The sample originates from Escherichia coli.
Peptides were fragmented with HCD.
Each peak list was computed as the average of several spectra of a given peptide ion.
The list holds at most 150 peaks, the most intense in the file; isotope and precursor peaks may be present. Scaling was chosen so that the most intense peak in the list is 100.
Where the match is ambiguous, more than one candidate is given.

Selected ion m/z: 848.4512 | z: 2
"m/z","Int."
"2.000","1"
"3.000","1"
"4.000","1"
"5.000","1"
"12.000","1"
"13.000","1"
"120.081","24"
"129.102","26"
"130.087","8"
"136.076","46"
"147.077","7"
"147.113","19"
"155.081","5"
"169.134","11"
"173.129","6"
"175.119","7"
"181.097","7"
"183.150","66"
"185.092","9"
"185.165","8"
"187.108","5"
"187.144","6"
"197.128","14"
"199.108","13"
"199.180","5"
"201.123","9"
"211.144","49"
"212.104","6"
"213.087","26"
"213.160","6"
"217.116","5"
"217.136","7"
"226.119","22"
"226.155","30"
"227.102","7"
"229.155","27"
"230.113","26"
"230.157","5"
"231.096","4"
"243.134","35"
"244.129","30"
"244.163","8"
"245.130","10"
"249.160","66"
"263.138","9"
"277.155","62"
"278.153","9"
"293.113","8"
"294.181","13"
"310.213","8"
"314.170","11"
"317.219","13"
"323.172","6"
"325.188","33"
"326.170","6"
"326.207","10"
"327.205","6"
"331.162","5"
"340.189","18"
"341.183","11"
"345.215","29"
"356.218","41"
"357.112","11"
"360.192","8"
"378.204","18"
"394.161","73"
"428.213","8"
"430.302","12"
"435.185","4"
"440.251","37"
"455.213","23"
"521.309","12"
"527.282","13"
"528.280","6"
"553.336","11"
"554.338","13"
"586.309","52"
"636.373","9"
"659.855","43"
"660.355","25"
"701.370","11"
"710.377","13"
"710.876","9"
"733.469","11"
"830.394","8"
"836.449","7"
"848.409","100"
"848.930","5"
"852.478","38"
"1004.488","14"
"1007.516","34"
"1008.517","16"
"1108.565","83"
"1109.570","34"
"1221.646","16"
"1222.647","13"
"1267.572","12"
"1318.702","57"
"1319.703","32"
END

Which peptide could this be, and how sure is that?
  YLTPITGNNYELGLK (very high)

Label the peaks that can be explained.
129.102 is y(1)-H2O, 130.087 is y(1)-NH3, 136.076 is immonium Y, 147.113 is y(1), 249.160 is a(2), 277.155 is b(2), 278.153 is b(2) M+1, 317.219 is y(3), 360.192 is b(3)-H2O, 378.204 is b(3), 430.302 is y(4), 659.855 is y(12)^2, 660.355 is y(12)^2 M+1, 701.370 is y(13)-H2O^2, 710.377 is y(13)^2, 710.876 is y(13)^2 M+1, 836.449 is y(7), 1007.516 is y(9), 1008.517 is y(9) M+1, 1108.565 is y(10), 1109.570 is y(10) M+1, 1221.646 is y(11), 1222.647 is y(11) M+1, 1318.702 is y(12), 1319.703 is y(12) M+1

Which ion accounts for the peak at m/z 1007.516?
Ion y(9) is the peak at m/z 1007.516: the last 9 residues (GNNYELGLK), charge 1+.

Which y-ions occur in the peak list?
y1, y3, y4, y7, y9, y10, y11, y12 and y13.

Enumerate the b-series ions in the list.
b2 and b3.